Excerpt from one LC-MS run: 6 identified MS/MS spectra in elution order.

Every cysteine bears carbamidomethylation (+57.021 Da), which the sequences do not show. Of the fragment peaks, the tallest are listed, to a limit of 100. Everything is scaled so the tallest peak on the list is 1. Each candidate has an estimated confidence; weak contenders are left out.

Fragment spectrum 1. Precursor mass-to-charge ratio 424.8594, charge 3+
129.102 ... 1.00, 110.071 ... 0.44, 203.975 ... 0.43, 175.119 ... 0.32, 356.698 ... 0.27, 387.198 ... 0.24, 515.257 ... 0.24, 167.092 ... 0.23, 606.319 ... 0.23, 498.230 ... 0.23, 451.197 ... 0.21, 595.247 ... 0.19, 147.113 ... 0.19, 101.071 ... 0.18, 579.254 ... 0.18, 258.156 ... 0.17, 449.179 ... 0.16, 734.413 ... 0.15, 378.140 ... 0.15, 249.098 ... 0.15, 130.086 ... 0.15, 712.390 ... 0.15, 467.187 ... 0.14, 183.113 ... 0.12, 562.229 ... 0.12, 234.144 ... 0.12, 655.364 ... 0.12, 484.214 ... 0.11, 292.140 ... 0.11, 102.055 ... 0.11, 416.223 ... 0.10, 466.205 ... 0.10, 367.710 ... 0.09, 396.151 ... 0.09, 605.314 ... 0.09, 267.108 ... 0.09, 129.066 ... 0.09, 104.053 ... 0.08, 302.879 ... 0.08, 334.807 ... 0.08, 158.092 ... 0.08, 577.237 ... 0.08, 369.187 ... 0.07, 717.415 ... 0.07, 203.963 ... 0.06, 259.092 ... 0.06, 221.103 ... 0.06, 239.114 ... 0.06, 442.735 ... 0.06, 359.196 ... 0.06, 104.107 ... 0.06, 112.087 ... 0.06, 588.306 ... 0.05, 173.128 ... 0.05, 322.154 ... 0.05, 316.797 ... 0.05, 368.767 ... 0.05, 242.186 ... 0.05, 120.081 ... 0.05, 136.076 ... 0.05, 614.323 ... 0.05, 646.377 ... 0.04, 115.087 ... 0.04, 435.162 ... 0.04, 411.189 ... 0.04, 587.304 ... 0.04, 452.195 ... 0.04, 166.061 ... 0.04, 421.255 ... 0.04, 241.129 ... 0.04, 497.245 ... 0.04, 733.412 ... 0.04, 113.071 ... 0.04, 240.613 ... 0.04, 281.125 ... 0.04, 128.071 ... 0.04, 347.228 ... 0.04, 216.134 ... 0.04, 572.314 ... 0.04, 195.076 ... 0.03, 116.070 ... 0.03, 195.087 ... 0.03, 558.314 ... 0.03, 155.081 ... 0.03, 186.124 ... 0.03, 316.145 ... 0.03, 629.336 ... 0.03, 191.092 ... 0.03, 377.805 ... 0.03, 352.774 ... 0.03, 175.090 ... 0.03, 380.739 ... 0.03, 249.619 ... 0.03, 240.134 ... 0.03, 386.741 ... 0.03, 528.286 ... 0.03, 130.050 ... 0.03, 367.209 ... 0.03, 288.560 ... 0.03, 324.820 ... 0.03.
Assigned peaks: y1 +R = 175.119, y2 +M[Oxidation] = 322.154, y3 +E = 451.197, y4 +Q = 579.254, b1 +[Acetyl]-S = 130.050, b2 +H = 267.108, b3 +E = 396.151, b4 +A = 467.187, b5 +Q = 595.247, y1-NH3 = 158.092, y2-CH4SO = 258.156, y3-CH4SO = 387.198, y4-CH4SO = 515.257, y4-NH3 = 562.229, y4-H2O^2 = 281.125, y5-CH4SO = 614.323, b2-H2O = 249.098, b3-H2O = 378.140, b4-H2O = 449.179, b5-H2O = 577.237, a1 = 102.055, a2 = 239.114, int HEAQ = 466.205, imm Q = 101.071, imm M = 104.053, imm H = 110.071, imm R-NH3 = 112.087
Putative peptide: [Acetyl]-SHEAQVQEM[Oxidation]R - probable, 90%
Modified residues: acetylation on the N-terminus and oxidation on M9
Theoretical neutral mass: 1271.5564 Da
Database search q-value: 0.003
Organism: Mus musculus
Observed mass: 1271.556 Da
Residues whose order the peaks leave open: none

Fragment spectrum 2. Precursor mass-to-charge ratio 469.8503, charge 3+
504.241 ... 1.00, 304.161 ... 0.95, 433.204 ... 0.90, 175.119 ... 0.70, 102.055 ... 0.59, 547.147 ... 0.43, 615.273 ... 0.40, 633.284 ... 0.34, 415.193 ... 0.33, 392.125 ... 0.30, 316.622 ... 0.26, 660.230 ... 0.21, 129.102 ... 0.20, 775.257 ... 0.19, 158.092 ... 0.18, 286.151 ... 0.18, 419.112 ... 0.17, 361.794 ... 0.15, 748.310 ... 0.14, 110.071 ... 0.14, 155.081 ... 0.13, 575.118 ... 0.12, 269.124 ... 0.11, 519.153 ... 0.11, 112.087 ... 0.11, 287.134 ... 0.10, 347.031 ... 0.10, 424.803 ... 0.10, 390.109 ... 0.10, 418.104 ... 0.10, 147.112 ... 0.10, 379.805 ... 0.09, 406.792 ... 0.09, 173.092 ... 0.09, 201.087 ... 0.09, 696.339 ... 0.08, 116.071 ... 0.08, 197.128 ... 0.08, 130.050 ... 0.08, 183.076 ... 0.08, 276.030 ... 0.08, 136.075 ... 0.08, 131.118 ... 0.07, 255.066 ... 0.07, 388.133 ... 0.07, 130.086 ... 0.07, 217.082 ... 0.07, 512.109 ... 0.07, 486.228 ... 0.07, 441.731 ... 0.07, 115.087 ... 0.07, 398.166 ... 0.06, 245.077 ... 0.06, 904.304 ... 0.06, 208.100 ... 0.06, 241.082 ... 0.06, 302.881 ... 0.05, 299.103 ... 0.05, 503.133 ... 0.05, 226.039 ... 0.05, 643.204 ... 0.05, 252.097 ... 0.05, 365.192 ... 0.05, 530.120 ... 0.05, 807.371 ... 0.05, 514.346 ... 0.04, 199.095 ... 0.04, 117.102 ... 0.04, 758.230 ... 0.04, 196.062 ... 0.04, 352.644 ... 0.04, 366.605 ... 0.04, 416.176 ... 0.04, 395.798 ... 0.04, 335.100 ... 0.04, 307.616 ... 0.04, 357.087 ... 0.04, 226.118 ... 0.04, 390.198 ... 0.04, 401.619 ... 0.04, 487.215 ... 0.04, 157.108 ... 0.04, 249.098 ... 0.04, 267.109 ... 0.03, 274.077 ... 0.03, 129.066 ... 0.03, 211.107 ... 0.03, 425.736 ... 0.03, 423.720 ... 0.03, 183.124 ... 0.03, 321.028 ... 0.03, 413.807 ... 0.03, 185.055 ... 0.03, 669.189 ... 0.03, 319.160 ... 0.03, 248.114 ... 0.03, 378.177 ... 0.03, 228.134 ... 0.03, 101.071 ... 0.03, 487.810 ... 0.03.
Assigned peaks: y1 +R = 175.119, y2 +E = 304.161, y3 +E = 433.204, y4 +A = 504.241, y5 +E = 633.284, y6 +D = 748.310, b2 +VQ = 228.134, b3 +H = 365.192, b4 +E[Cation:Fe] = 547.147, b4^2 = 274.077, b5 +L = 660.230, b6 +D = 775.257, b6^2 = 388.133, b7 +E = 904.304, y1-H2O = 157.108, y1-NH3 = 158.092, y2-H2O = 286.151, y2-NH3 = 287.134, y3-H2O = 415.193, y3-NH3 = 416.176, y3-H2O^2 = 208.100, y4-H2O = 486.228, y4-NH3 = 487.215, y5-H2O = 615.273, b2-NH3 = 211.107, b4-NH3 = 530.120, b5-NH3 = 643.204, b6-NH3 = 758.230, a4 = 519.153, int EA-CO = 173.092, int EA-H2O = 183.076, int EA = 201.087, int DE-CO = 217.082, int DE = 245.077, imm Q = 101.071, imm E = 102.055, imm H = 110.071, imm R-NH3 = 112.087
Putative peptide: VQHELDEAEER with an iron(III) ion in place of three protons (+52.911 Da); the site is not settled - probable, 90%
Observed mass: 1406.529 Da

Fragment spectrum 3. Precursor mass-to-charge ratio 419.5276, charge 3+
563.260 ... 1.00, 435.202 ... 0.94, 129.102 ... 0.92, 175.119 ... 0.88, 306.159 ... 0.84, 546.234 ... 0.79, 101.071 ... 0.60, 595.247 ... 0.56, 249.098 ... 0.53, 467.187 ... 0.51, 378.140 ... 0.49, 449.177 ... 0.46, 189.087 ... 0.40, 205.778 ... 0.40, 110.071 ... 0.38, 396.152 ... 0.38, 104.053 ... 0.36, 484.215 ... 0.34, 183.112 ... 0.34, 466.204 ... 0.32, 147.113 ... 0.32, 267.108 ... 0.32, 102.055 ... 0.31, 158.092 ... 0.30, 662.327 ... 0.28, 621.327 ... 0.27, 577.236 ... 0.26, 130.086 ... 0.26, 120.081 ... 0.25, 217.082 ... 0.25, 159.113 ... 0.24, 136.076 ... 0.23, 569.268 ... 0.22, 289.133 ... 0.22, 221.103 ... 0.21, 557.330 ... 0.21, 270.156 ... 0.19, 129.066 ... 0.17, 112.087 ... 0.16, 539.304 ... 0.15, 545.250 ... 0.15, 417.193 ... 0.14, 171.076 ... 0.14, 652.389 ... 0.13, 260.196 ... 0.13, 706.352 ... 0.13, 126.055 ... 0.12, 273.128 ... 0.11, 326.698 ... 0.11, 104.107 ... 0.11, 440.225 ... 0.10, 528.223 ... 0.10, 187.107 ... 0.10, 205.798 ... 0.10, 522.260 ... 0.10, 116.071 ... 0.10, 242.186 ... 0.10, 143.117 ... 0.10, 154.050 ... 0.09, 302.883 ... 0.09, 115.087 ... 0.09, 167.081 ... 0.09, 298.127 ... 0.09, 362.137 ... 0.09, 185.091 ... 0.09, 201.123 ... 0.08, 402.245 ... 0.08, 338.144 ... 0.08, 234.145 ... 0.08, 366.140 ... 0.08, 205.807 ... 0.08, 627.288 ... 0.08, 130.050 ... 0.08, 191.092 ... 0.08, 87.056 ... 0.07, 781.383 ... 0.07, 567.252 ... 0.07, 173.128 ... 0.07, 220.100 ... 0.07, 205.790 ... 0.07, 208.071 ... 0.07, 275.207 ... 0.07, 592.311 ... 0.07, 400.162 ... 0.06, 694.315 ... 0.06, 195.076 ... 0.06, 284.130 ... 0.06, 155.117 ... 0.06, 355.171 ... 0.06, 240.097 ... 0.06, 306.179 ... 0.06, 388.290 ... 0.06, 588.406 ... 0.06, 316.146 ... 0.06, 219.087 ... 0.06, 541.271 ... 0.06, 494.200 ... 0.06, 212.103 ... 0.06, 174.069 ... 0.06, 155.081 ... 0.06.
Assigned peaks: y1 +R = 175.119, y2 +M = 306.159, y3 +E = 435.202, y4 +Q = 563.260, y5 +V = 662.327, b1 +[Acetyl]-S = 130.050, b2 +H = 267.108, b3 +E = 396.152, b4 +A = 467.187, b5 +Q = 595.247, b5^2 = 298.127, b6 +V = 694.315, y1-NH3 = 158.092, y2-NH3 = 289.133, y3-H2O = 417.193, y4-H2O = 545.250, y4-NH3 = 546.234, y4-H2O^2 = 273.128, b2-H2O = 249.098, b3-H2O = 378.140, b4-H2O = 449.177, b5-H2O = 577.236, a1 = 102.055, a5 = 567.252, int HEA = 338.144, int HEAQ = 466.204, imm Q = 101.071, imm M = 104.053, imm H = 110.071, imm R-NH3 = 112.087
Putative peptide: [Acetyl]-SHEAQVQEMR - probable, 90%
Modified residues: acetylation on the N-terminus
Theoretical neutral mass: 1255.5615 Da
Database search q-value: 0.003
Organism: Mus musculus
Observed mass: 1255.561 Da
Residues whose order the peaks leave open: none

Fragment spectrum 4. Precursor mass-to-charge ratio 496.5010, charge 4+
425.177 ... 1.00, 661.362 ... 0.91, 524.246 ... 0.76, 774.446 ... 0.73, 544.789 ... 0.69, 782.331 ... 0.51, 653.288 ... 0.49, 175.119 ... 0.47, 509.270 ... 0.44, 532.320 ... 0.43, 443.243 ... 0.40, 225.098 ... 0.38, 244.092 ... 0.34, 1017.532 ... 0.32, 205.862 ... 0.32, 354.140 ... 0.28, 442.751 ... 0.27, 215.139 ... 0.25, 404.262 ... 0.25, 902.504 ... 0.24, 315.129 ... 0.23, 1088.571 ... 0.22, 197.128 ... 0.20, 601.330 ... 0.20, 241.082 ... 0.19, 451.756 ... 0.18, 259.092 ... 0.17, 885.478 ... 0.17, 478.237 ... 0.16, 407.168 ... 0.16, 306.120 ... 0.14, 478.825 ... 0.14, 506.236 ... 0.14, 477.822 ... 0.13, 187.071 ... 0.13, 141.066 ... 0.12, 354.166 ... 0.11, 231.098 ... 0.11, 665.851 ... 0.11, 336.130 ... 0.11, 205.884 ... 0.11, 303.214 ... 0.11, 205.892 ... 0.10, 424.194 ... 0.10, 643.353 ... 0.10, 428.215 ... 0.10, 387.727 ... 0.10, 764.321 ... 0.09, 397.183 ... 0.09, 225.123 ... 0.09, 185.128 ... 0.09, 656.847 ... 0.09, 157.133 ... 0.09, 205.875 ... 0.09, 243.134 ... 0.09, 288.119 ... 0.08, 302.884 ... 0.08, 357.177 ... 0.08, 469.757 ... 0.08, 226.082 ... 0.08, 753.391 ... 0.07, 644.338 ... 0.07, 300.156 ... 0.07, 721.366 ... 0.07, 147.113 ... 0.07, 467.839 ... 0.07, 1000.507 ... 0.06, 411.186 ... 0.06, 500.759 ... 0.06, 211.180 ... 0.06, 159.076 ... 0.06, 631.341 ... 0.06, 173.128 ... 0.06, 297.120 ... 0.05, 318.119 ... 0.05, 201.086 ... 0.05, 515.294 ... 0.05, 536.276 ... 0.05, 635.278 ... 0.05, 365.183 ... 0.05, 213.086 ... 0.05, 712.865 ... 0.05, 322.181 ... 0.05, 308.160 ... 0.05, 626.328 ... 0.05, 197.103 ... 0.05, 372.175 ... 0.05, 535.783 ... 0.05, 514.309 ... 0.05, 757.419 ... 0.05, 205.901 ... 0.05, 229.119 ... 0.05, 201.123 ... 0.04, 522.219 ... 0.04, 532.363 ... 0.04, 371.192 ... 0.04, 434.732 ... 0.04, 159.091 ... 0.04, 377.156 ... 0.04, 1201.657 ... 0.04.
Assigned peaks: y1 +R = 175.119, y2 +K = 303.214, y3 +T = 404.262, y4 +Q = 532.320, y5 +E = 661.362, y6 +L = 774.446, y6^2 = 387.727, y7 +Q = 902.504, y7^2 = 451.756, y8 +D = 1017.532, y8^2 = 509.270, y9 +A = 1088.571, y9^2 = 544.789, y10 +L = 1201.657, y10^2 = 601.330, y11^2 +E = 665.851, b2 +HS = 225.098, b3 +Q[Deamidated] = 354.140, b4 +A = 425.177, b5 +V = 524.246, b6 +E = 653.288, b7 +E = 782.331, y4-H2O = 514.309, y4-NH3 = 515.294, y5-H2O = 643.353, y5-NH3 = 644.338, y5-H2O^2 = 322.181, y6-NH3 = 757.419, y7-NH3 = 885.478, y7-H2O^2 = 442.751, y7-NH3^2 = 443.243, y8-NH3 = 1000.507, y8-NH3^2 = 500.759, y9-H2O^2 = 535.783, y9-NH3^2 = 536.276, y11-H2O^2 = 656.847, y12-H2O^2 = 721.366, b3-H2O = 336.130, b4-H2O = 407.168, b5-H2O = 506.236, b6-H2O = 635.278, b7-H2O = 764.321, a2 = 197.103, a4 = 397.183, int LA-CO = 157.133, int AD-CO = 159.076, int LA = 185.128, int AD = 187.071, int Q[Deamidated]A = 201.086, int VE-CO = 201.123, int EL-CO = 215.139, int EL-H2O = 225.123, int VE = 229.119, int EE-CO = 231.098, int EE-H2O = 241.082, int EL = 243.134, int DQ = 244.092, int EE = 259.092, int SQ[Deamidated]A = 288.119, int Q[Deamidated]AV = 300.156, int ADQ = 315.129, int EEL-H2O = 354.166, int DQL = 357.177, int QLE = 371.192, int EEL = 372.175, int LADQ = 428.215
Putative peptide: HSQ[Deamidated]AVEELADQLEQTKR - secure, 98%
Modified residues: deamidation on Q3
Theoretical neutral mass: 1981.9705 Da
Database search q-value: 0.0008
Organism: Mus musculus
Observed mass: 1981.975 Da
Residues whose order the peaks leave open: H1-S2

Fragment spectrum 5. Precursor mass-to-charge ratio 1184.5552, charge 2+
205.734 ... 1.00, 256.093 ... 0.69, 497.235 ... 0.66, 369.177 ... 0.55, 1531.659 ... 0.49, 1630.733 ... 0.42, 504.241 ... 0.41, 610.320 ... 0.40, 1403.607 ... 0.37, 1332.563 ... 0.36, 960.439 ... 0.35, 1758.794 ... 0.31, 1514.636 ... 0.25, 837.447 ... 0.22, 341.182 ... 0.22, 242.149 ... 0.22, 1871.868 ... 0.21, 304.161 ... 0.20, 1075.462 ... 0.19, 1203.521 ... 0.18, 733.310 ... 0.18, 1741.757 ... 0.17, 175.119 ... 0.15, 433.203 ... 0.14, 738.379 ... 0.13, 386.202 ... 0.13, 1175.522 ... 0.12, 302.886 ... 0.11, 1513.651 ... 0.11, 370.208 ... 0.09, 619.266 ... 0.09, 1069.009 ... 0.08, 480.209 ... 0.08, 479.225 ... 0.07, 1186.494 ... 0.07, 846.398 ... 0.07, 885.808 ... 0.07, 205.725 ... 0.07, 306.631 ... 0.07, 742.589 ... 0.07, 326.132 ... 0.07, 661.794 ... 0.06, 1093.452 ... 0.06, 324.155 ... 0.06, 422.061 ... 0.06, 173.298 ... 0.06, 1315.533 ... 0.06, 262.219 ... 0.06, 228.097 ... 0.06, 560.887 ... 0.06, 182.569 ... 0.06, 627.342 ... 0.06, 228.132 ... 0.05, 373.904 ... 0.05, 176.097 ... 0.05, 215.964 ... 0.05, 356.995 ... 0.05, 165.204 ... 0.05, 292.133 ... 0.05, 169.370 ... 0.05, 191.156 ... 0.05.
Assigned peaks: y1 +R = 175.119, y2 +E = 304.161, y3 +E = 433.203, y4 +A = 504.241, y5 +D = 619.266, y6 +N = 733.310, y7 +L = 846.398, y8 +N = 960.439, y9 +D = 1075.462, y10 +Q = 1203.521, y11 +E = 1332.563, y12 +A = 1403.607, y13 +Q = 1531.659, y14 +V = 1630.733, y15 +Q = 1758.794, y16 +L = 1871.868, b2 +[Delta:H(2)C(2)]-ND = 256.093, b3 +L = 369.177, b4 +Q = 497.235, b5 +L = 610.320, b6 +Q = 738.379, b7 +V = 837.447, y10-NH3 = 1186.494, y11-NH3 = 1315.533, y13-H2O = 1513.651, y13-NH3 = 1514.636, y15-NH3 = 1741.757, b4-H2O = 479.225, b4-NH3 = 480.209, a2 = 228.097, a3 = 341.182, int QV = 228.132, int LQ = 242.149, int QLQ = 370.208
Putative peptide: [Delta:H(2)C(2)]-NDLQLQVQAEQDNLNDAEER - probable, 85%; else something unlisted - outside chance, 15%
Modified residues: an acetaldehyde adduct on the N-terminus
Theoretical neutral mass: 2367.0939 Da
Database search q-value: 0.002
Organism: Mus musculus
Observed mass: 2367.096 Da
Residues whose order the peaks leave open: N1-D2

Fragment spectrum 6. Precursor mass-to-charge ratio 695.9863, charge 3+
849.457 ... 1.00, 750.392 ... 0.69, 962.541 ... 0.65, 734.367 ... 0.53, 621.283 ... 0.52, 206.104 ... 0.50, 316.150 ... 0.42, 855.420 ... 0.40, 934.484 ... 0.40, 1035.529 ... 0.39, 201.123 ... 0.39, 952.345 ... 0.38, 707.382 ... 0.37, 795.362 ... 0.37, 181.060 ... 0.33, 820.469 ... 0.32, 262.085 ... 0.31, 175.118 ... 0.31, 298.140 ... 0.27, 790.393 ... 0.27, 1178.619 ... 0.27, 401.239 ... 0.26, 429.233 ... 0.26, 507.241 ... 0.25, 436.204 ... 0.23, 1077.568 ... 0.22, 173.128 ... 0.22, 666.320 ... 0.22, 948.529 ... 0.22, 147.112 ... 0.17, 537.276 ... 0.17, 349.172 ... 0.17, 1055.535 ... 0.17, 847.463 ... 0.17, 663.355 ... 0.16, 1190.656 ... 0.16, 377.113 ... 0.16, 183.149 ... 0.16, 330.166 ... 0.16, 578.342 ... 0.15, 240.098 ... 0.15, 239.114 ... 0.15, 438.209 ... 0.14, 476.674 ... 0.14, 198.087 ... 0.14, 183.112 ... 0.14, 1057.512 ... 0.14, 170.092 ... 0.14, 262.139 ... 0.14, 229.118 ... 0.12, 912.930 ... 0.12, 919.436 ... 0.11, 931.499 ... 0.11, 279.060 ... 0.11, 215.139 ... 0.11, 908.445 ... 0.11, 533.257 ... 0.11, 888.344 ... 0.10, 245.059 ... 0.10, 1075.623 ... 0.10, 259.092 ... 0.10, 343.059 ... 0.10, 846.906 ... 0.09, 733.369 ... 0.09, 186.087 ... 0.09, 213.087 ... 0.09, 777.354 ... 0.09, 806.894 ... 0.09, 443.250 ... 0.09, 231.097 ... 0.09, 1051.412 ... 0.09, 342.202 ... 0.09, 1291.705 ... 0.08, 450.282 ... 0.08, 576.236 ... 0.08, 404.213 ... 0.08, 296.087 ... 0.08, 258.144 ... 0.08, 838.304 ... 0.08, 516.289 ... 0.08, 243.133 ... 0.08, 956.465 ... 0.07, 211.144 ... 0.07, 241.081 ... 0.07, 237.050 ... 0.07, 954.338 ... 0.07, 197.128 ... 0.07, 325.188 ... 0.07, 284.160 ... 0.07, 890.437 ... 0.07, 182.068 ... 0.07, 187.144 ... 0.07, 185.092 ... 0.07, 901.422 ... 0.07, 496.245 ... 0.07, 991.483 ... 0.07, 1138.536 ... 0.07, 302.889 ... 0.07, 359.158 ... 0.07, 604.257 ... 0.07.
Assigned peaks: y1 +K = 147.112, y2 +D = 262.139, y3 +S = 349.172, y4 +S = 436.204, y5 +A = 507.241, y6 +N = 621.283, y7 +L = 734.367, y9 +SL = 934.484, y10 +T = 1035.529, y15^2 = 806.894, y16^2 +P = 855.420, y17^2 +D = 912.930, b2 +NM[Oxidation] = 262.085, b3 +D = 377.113, b7 = 838.304, b8 +N = 952.345, b9 +V = 1051.412, y6-NH3 = 604.257, y16-NH3^2 = 846.906, b2-CH4SO = 198.087, b2-NH3 = 245.059, b8-CH4SO = 888.344, int PLN = 325.188, int VTSL = 401.239, int PLND[Cation:Na]N = 576.236
Putative peptide: NM[Oxidation]DPLNDNVTSLLNASSDK and a sodium ion in place of a proton (+21.982 Da), position not fixed by the fragments - probable, 90%
Organism: Mus musculus
Observed mass: 2084.937 Da

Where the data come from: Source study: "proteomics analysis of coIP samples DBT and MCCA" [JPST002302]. The origin of the sample is Mus musculus. Heart lysates in RIPA buffer immunoprecipitated with anti-DBT, anti-MCCA or IgG on protein G beads; tryptic peptides analysed label-free by nanoLC C18 on Q Exactive HF, positive ESI, data-dependent acquisition. Conditions of this sample: treatment: IgG control pull-down. Proteins were subjected to digestion with trypsin. Fragment ions were generated by HCD.